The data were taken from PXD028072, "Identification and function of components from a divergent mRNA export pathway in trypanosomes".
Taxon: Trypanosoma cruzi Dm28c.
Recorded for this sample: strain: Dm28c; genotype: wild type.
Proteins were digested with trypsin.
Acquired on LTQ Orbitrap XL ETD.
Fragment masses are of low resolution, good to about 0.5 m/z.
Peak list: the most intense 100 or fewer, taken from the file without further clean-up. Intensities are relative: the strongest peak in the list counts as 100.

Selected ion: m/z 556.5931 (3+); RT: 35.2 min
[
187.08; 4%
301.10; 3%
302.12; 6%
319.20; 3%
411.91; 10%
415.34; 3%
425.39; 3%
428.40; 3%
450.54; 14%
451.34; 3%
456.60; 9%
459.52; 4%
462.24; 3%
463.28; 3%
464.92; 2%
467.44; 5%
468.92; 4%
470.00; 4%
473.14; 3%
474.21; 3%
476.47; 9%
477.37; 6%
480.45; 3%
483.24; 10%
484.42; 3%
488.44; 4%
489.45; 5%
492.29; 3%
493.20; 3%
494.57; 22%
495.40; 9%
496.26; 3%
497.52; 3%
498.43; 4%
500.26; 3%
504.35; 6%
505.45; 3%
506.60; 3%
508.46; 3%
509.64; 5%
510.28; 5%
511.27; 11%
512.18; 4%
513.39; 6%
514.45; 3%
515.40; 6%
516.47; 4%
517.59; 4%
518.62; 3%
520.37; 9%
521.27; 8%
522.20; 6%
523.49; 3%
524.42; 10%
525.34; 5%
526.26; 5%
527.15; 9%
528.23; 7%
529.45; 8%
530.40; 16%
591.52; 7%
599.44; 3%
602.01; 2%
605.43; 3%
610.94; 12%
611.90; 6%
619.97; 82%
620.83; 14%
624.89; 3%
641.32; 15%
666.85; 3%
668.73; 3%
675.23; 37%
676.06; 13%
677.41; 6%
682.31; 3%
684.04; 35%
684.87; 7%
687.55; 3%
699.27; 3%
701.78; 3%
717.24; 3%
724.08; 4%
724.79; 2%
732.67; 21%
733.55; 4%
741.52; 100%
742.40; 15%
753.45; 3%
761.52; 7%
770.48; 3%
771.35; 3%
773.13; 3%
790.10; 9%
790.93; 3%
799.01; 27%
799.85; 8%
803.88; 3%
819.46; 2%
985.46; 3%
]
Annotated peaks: 411.91: y6^2+; 476.47: y7^2+; 619.97: y10^2+; 684.04: y11^2+; 456.60: y11^3+; 741.52: y12^2+; 799.01: y13^2+; 187.08: b2; 302.12: b3; 717.24: b7; 520.37: y4-18; 610.94: y10-18^2+; 790.10: y13-18^2+; 675.23: y11-18^2+ or y11-17^2+
Suggested sequence: ADDQGDDEKRFPFK
P(correct): 0.99
Also possible: n/a
Formula: C72H106N20O26 | Error: -0.7 ppm | Explained intensity: 43% | From protein: 60S ribosomal protein L5 (TCDM_07951, V5BHY0) | Organism: Trypanosoma cruzi | Observed mass: 1666.757 Da | Residues the ladder does not order: G5-D7, K9-K14